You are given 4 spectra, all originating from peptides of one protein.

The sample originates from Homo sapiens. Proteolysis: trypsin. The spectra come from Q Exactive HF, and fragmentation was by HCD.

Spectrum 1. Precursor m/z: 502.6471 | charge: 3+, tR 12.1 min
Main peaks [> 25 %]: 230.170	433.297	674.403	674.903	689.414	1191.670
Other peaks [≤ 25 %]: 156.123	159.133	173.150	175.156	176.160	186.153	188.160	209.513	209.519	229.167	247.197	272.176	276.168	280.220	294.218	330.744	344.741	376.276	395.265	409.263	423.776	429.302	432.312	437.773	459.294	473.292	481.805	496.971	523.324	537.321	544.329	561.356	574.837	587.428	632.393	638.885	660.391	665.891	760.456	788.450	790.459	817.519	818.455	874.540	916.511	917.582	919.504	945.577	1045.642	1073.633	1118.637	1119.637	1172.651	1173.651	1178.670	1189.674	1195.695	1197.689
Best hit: [+229.1629]-K[+229.1629]TEGAQGK[+229.1629] (prob. 99%)
Fragment matches:
230.17,whole tag
433.30,y2
689.41,y5
919.50,y7
409.26,b3++
561.36,y3
437.77,b4++
632.39,y4
376.28,y1
544.33,y3-NH3
917.58,a5
587.43,b1
473.29,b5++
537.32,b6++
818.46,y6
874.54,b4
294.22,b1++
817.52,b3
945.58,b5
1073.63,b6
1045.64,a6
344.74,b2++
496.97,precursor-NH3+++

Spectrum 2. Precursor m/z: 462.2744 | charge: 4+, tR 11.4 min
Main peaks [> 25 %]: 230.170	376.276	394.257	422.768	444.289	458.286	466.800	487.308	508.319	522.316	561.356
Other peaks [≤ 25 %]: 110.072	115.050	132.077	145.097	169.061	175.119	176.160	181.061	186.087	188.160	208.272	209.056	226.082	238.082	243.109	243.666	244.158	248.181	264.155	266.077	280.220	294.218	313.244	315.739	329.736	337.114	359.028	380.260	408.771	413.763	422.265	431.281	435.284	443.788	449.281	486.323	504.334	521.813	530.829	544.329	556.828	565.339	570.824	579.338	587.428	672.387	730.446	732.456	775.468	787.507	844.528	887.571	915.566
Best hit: [+229.1629]-K[+229.1629]AEGAQNQGQK[+229.1629] (prob. 99%)
Fragment matches:
422.77,b4++
376.28,y1
458.29,b5++
230.17,whole tag
561.36,y3
394.26,b3++
522.32,b6++
487.31,y2-NH3
504.33,y2
579.34,b7++
329.74,b2++
915.57,b5
672.39,y4-NH3
294.22,b1++
887.57,a5
844.53,b4
570.82,b7-NH3++
449.28,b5-H2O++
544.33,y3-NH3
413.76,b4-H2O++
243.11,int. QN
244.16,y2-NH3++
186.09,int. QG
787.51,b3
486.32,y2-H2O
587.43,b1

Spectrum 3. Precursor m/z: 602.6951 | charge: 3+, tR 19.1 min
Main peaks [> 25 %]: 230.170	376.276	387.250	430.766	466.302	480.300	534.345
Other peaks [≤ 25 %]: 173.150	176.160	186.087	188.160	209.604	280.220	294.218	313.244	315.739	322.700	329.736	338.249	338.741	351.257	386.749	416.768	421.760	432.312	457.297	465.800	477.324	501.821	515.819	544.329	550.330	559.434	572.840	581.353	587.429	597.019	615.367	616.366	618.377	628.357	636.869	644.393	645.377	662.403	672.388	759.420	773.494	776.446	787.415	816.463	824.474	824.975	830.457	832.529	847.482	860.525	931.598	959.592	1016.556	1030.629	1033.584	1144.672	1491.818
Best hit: [+229.1629]-K[+229.1629]ADSVANQGTK[+229.1629] (prob. 99%)
Fragment matches:
387.25,b3++
230.17,whole tag
430.77,b4++
534.35,y3
480.30,b5++
376.28,y1
515.82,b6++
773.49,b3
572.84,b7++
477.32,y2
776.45,y5
860.53,b4
645.38,y4-NH3
662.40,y4
597.02,precursor-NH3+++
847.48,y6
931.60,a5
959.59,b5
1033.58,y8
587.43,b1
1144.67,b7
294.22,b1++
636.87,b8++
1030.63,b6
421.76,b4-H2O++
322.70,y4-H2O++
186.09,int. AN
832.53,a4
759.42,y5-NH3
559.43,a1
1016.56,y8-NH3
329.74,b2++
830.46,y6-NH3
644.39,y4-H2O
628.36,b8-NH3++

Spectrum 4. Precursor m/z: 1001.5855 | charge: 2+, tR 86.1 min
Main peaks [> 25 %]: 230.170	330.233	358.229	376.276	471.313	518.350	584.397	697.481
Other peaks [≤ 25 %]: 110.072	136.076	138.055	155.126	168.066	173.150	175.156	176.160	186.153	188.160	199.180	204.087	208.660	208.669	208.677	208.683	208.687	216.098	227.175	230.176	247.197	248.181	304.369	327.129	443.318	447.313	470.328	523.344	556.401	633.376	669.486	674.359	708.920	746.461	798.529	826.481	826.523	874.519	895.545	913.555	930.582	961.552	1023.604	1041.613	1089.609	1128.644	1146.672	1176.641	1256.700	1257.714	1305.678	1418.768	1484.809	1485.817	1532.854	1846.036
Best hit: [+229.1629]-QLLLESQSQLDAAK[+229.1629] (prob. 99%)
Fragment matches:
230.17,whole tag
358.23,b1
471.31,b2
584.40,b3
518.35,y3
376.28,y1
697.48,b4
330.23,a1
447.31,y2
826.52,b5
443.32,a2
633.38,y4
961.55,y7
556.40,a3
746.46,y5
1176.64,y9
1041.61,b7
669.49,a4
913.56,b6
1418.77,y11
1305.68,y10
216.10,int. SQ
1128.64,b8
874.52,y6
1485.82,b11 isotope
798.53,a5
199.18,int. LL-CO
1484.81,b11
1257.71,b9 isotope
895.55,b6-H2O
1023.60,b7-H2O
1089.61,y8
227.18,int. LL
1256.70,b9

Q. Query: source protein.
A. Ribosome-binding protein 1 (RRBP1, Q9P2E9).

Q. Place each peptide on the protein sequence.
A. KAEGAQNQGQK (501-511), KTEGAQGK (521-528), KADSVANQGTK (549-559), QLLLESQSQLDAAK (1228-1241).

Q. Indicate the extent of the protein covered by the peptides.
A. Of 1410 residues, they cover 44 (3%).